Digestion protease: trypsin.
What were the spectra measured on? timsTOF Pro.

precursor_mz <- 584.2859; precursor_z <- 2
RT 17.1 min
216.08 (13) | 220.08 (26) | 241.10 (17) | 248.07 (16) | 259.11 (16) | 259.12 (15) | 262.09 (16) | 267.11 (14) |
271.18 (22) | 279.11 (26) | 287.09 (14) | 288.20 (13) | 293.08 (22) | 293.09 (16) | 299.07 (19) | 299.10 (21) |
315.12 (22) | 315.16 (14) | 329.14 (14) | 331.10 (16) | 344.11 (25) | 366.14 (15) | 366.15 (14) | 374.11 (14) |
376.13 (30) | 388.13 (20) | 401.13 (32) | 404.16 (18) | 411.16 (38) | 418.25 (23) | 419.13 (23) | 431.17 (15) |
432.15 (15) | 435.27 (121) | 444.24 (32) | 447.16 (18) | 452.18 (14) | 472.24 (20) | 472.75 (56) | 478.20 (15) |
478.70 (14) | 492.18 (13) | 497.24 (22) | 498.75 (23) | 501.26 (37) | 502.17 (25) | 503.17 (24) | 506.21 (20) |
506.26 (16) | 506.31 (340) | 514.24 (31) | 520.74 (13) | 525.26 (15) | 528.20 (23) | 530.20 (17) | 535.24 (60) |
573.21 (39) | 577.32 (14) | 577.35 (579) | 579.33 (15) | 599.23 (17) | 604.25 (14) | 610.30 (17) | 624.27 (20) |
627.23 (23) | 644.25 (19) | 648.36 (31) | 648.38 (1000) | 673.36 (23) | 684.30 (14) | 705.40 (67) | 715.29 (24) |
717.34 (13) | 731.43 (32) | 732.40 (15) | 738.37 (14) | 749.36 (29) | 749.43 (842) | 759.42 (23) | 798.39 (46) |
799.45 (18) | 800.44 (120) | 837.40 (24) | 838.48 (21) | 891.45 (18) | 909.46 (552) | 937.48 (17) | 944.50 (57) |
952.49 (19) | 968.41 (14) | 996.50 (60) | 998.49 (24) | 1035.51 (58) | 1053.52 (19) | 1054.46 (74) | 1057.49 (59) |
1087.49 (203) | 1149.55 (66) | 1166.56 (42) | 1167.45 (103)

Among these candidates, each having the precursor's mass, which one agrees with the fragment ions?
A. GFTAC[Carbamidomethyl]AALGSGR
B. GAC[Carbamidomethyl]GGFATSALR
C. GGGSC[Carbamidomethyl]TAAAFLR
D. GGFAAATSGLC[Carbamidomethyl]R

Option C: GGGSC[Carbamidomethyl]TAAAFLR.

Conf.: near certain
Explained peaks: y(2) = 288.20 | y(3) = 435.27 | y(4) = 506.31 | y(5) = 577.35 | y(6) = 648.38 | y(7) = 749.43 | y(8) = 909.46 | y(9) = 996.50 | y(9)^2 = 498.75 | y(10) = 1053.52 | b(5) = 419.13 | y(2)-17 = 271.18 | y(3)-17 = 418.25 | y(7)-18 = 731.43 | y(7)-17 = 732.40 | y(8)-18 = 891.45 | y(10)-18 = 1035.51 | b(4)-18 = 241.10 | b(5)-18 = 401.13 | b(6)-18 = 502.17 | b(7)-18 = 573.21 | b(8)-18 = 644.25 | b(9)-18 = 715.29 | int SC[Carbamidomethyl] = 248.07 | int C[Carbamidomethyl]TAA = 404.16